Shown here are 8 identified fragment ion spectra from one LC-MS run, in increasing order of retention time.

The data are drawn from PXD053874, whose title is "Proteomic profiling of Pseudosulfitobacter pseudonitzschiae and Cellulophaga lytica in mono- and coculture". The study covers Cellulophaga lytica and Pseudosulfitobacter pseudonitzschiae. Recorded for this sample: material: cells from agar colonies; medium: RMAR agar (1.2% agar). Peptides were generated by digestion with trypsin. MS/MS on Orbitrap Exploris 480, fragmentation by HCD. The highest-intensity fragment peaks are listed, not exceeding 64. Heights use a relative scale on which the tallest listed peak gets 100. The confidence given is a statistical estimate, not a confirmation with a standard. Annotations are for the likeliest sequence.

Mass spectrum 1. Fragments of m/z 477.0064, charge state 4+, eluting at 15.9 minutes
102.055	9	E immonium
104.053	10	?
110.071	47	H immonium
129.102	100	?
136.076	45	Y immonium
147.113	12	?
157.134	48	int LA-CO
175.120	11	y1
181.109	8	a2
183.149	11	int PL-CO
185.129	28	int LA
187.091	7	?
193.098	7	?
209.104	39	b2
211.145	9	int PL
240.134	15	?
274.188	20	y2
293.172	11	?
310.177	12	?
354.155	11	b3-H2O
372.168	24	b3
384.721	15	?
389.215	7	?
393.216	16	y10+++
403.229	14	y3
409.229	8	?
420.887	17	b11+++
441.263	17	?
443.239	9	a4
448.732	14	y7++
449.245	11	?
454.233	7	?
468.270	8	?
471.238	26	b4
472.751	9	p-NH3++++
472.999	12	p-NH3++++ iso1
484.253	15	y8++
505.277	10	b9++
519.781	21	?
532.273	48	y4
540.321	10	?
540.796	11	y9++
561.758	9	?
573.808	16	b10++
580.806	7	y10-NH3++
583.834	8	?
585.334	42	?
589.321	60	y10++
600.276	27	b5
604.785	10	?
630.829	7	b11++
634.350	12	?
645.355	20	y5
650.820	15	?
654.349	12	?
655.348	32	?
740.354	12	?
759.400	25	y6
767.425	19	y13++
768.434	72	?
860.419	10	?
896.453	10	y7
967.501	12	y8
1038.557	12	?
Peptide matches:
1. HAYVEKPLAHNIEEVR	confident

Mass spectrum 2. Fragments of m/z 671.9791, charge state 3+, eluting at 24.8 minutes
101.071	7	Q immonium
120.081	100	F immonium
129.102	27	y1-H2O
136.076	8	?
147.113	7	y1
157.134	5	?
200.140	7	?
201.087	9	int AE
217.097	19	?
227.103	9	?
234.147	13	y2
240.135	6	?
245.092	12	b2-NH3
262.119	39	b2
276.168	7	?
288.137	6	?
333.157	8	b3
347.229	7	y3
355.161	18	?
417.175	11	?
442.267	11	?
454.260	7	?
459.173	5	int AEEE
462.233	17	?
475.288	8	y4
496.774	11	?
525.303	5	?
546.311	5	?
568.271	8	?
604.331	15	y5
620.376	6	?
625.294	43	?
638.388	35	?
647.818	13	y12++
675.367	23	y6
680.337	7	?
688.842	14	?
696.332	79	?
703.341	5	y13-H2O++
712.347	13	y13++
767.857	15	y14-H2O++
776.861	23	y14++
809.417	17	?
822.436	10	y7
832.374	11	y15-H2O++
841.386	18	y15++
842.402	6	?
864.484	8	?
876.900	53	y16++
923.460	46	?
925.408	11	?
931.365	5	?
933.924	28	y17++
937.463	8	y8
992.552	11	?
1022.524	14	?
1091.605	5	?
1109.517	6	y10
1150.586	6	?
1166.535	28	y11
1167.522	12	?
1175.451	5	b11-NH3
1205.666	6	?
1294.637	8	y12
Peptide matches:
1. FNAEEEKGGDDFAEQLSK	probable
Looks chimeric with: LAKEPVPEQVNIAYGETR (3+), giving y2 276.168, b4 442.267, y4 462.233, y5 625.294, b6 638.388, y6 696.332, y7 809.417, b8 864.484, y8 923.460, y9 1022.524, b10 1091.605, y10 1150.586

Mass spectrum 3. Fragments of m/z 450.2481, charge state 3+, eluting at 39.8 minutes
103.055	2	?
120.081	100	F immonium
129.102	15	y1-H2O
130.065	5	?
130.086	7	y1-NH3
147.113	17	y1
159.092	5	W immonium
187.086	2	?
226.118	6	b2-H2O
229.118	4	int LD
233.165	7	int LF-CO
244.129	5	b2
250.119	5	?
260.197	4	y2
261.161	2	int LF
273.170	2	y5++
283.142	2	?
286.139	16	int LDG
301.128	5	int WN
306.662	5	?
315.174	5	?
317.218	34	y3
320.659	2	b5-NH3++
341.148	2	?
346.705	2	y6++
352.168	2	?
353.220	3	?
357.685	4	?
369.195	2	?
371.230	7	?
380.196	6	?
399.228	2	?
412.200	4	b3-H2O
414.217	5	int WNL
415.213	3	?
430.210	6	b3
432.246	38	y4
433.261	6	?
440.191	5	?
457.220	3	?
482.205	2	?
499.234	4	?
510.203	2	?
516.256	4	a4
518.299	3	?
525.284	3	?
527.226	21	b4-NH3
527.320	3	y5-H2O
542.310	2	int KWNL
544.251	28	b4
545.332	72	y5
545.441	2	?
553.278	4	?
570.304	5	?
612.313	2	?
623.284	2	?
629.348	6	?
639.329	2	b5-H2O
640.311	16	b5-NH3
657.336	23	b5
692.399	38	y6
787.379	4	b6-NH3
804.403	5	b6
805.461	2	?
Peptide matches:
1. DKWNLFLDGLK	confident

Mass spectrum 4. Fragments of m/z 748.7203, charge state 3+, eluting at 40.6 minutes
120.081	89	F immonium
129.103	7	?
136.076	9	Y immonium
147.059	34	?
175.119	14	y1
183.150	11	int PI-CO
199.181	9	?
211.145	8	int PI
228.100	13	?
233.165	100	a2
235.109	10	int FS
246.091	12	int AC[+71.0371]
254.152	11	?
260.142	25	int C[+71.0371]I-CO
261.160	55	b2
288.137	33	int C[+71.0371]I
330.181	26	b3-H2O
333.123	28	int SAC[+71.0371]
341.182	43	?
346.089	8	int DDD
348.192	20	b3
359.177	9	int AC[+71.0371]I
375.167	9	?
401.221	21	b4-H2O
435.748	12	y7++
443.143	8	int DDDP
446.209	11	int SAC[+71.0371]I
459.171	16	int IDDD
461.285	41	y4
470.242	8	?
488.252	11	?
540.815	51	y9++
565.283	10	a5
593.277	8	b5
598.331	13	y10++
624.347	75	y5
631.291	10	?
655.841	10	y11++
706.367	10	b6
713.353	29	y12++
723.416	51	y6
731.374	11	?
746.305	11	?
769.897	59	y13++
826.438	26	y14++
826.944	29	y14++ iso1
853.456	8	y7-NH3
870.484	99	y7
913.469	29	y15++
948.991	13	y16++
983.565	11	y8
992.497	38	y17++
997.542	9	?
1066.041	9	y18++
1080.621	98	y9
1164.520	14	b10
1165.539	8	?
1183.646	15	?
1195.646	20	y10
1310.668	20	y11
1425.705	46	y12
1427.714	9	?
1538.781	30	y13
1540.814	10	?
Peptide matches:
1. IFSAC[+71.0371]IIDDDPIFVYGTKR	probable

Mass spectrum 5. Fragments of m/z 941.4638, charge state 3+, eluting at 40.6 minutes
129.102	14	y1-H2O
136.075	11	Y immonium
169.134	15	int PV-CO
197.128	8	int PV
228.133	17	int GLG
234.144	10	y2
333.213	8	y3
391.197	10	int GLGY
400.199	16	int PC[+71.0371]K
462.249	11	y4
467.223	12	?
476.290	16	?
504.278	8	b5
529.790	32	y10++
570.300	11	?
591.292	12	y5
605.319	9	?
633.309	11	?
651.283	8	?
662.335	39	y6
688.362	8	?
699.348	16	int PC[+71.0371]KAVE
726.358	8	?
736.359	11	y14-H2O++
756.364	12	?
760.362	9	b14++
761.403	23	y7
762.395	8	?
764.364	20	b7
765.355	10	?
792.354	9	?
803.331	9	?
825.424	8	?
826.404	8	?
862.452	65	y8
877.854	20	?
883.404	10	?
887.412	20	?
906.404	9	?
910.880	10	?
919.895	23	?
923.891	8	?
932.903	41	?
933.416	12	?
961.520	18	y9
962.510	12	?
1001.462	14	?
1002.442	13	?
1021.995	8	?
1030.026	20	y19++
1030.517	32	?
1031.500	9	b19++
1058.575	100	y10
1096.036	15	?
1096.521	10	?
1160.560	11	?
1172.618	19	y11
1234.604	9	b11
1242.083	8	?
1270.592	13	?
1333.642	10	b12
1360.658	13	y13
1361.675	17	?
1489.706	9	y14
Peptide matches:
1. LGLGYEMPC[+71.0371]KAVEGMNPVTVAEEVSK	probable

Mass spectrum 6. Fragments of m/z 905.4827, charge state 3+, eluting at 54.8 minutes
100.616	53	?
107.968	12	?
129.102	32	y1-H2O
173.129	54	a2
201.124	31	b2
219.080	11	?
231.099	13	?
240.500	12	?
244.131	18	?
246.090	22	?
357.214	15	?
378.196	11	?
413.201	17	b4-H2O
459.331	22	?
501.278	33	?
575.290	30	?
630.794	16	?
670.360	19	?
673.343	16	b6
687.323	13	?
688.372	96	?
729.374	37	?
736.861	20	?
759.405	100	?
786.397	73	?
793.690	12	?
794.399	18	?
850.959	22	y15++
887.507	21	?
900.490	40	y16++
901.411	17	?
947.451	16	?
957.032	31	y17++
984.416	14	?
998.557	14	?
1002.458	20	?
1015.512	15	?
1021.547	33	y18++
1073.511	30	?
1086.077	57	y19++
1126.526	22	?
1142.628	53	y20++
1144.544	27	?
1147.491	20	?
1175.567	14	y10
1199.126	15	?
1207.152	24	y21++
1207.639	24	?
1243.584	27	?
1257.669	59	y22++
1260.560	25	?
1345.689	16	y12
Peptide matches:
1. SLTELEELVINKGLSFGMDLSKYK	probable
Looks chimeric with: NMVTGAAQMDGAILVVAATDGPMPQTR (3+), giving b2 246.090, y4 501.278, y6 729.374, y7 786.397, y10 1073.511, y11 1144.544, b12 1147.491

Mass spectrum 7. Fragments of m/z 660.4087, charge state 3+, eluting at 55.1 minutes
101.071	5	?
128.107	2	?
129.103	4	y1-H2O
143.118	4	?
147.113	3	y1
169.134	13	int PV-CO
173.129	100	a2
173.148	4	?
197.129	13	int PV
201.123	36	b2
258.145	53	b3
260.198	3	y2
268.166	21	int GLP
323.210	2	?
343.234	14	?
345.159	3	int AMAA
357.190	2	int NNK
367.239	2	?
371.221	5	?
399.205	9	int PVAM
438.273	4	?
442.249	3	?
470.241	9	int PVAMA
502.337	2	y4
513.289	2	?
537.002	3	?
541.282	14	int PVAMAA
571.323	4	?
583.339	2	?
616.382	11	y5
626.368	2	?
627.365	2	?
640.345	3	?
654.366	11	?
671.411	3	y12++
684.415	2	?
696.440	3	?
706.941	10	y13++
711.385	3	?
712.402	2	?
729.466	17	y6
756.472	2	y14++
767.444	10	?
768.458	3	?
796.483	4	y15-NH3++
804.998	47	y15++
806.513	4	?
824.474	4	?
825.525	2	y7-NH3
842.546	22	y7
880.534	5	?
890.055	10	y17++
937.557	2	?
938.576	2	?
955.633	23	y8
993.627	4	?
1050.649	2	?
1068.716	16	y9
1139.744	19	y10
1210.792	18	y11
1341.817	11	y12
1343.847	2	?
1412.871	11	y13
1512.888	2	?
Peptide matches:
1. TVGLPVAMAALLILNNKIK	confident

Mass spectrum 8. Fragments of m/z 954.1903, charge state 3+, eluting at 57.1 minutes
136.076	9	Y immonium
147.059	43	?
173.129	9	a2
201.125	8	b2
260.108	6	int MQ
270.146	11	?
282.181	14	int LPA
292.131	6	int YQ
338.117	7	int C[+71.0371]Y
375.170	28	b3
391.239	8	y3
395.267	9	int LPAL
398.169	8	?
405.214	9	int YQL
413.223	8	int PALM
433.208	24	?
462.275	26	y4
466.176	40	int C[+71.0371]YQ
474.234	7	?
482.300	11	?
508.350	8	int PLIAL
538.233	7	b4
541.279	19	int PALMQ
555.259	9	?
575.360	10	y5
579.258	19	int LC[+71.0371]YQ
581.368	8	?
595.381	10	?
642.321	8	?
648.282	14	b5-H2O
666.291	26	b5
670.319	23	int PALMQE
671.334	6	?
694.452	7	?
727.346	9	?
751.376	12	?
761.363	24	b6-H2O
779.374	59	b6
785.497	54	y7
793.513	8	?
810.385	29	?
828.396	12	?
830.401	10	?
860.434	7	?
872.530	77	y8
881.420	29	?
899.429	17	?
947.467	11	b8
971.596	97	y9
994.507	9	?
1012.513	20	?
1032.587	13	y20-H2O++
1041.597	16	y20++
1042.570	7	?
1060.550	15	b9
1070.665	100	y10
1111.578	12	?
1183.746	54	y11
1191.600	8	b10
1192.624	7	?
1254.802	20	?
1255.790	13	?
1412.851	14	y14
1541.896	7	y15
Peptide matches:
1. SLC[+71.0371]YQLPALMQEGTAIVVSPLIALMK	probable